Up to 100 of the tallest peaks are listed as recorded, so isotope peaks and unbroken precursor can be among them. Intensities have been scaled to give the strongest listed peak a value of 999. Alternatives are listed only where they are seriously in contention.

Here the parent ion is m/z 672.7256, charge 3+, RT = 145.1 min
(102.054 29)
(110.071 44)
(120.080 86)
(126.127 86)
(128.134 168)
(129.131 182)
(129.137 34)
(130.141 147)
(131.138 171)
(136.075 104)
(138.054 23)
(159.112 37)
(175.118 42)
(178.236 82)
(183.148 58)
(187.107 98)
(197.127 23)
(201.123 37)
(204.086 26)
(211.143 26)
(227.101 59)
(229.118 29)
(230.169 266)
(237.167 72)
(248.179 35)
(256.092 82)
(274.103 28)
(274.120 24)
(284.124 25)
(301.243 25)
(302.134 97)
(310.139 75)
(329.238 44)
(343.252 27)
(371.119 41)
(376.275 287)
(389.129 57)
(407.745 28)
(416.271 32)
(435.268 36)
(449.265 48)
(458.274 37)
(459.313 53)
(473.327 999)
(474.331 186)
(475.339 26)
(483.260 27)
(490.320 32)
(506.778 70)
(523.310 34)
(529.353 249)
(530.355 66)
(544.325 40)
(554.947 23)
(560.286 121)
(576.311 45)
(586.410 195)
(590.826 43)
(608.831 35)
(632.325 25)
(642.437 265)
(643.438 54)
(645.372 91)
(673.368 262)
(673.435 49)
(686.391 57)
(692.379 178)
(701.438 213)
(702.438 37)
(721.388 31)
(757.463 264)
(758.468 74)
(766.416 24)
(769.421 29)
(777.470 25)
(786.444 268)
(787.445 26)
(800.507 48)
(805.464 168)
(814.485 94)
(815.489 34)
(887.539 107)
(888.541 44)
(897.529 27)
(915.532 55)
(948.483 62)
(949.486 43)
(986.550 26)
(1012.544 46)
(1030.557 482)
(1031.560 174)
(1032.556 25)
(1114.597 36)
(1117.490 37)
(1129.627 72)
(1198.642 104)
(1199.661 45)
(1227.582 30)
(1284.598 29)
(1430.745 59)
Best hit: [+229.1629]-VSLLDGTDVSVDLPK[+229.1629] 0.99
Modifications: a TMT 6/10/11-plex tag on the N-terminus and a TMT 6/10/11-plex tag on K15 | Elemental formula: C84[13C]8H156N18[15N]2O29 | Theoretical neutral mass: 2015.1556 Da | Precursor error: -0.3 ppm | Matched intensity: 68% | Backbone bonds with an ion: 14 of 14 | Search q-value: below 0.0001 | Taxon: Felis catus | Measured neutral mass: 2015.155 Da | Order taken from the database: none
Matched peaks: y(2) = 473.327; b(8) = 1030.557; y(1) = 376.275; whole tag = 230.169; b(4) = 642.437; b(5) = 757.463; b(3) = 529.353; y(4) = 701.438; y(3) = 586.410; y(2) isotope = 474.331; reporter ion = 129.131; b(8) isotope = 1031.560; reporter ion = 131.138; reporter ion = 128.134; reporter ion = 130.141; y(6) = 887.539; b(10)-H2O = 1198.642; internal VS = 187.107; internal DVS = 302.134; b(6) = 814.485; reporter ion = 126.127; internal DGT-H2O = 256.092; b(5) isotope = 758.468; y(2)++ = 237.167; b(9) = 1129.627; b(3) isotope = 530.355; b(12) = 1430.745; internal LP-CO = 183.148; internal DGTD = 389.129; b(7) = 915.532; b(4) isotope = 643.438; y(5) = 800.507; b(8)-H2O = 1012.544; b(1) = 329.238; y(6) isotope = 888.541; internal VS-CO = 159.112; y(4) isotope = 702.438; internal SL = 201.123; y(6)-H2O++ = 435.268; reporter ion = 129.137; b(6) isotope = 815.489; b(2) = 416.271; internal LD = 229.118; internal DGT = 274.103; b(7)-H2O = 897.529; y(2) 2nd isotope = 475.339; internal LP = 211.143; b(8) 2nd isotope = 1032.556; internal DVS-H2O = 284.124; a(1) = 301.243

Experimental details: Material from Felis catus was analysed. Sample conditions: material: kidney cortex. Protease: trypsin. Acquired on Orbitrap Fusion Lumos.